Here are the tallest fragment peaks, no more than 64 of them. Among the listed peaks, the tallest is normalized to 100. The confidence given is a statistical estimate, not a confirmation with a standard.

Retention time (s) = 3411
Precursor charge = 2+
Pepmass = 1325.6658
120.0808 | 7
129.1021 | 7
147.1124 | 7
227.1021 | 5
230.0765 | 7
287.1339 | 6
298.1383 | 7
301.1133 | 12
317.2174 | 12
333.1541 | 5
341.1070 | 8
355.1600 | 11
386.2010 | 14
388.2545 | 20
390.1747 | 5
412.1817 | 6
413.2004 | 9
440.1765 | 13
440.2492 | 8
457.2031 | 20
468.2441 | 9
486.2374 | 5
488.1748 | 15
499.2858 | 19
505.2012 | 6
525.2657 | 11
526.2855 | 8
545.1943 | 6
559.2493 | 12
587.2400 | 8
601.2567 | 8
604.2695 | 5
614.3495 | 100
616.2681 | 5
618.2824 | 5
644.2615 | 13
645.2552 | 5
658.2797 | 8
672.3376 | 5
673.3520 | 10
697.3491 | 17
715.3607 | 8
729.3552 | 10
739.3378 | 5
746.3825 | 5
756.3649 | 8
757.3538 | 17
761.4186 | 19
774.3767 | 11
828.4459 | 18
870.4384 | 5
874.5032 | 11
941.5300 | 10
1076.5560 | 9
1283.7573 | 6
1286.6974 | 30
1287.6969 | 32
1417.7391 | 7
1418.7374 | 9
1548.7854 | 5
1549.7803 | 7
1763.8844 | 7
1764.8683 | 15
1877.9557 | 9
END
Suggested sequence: GVDNAFGIIGSAMMPISDLFPEAGIK 99%
Calculated mass: 2649.3182 Da; Explained intensity: 68%; Bonds covered: 13 of 25; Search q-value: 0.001; Protein: sulfoacetaldehyde acetyltransferase (PCOR1329_LOCUS12455, A0ABN9QJ84); Residues: 11-36
Ion assignments: 120.0808 imm F, 129.1021 a2, 147.1124 y1, 227.1021 internal-PE, 230.0765 internal-DN, 298.1383 internal-PEA, 301.1133 internal-DNA, 317.2174 y3, 333.1541 internal-NAF, 355.1600 internal-PEAG, 388.2545 y4, 390.1747 internal-NAFG, 413.2004 internal-PISD, 440.1765 b5-NH3, 457.2031 b5, 468.2441 internal-PEAGI, 499.2858 y5-H2O, 526.2855 internal-PISDL, 587.2400 b6-NH3, 604.2695 b6, 614.3495 y6, 644.2615 b7-NH3, 673.3520 internal-PISDLF, 746.3825 a8, 756.3649 b8-H2O, 757.3538 b8-NH3, 761.4186 y7, 774.3767 b8, 870.4384 b9-NH3, 874.5032 y8, 1076.5560 y10, 1286.6974 y12, 1287.6969 y12 M+1, 1417.7391 y13, 1418.7374 y13 M+1, 1548.7854 y14, 1549.7803 y14 M+1

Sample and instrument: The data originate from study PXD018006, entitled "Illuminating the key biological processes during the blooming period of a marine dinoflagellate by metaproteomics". Sample organism: Prorocentrum donghaiense. The sample: material: cells (field phytoplankton); setting: coastal sea, dinoflagellate bloom area; extract: tryptic peptides, high-pH reversed-phase fraction. Proteolysis: trypsin. Acquisition: HCD on Q Exactive HF.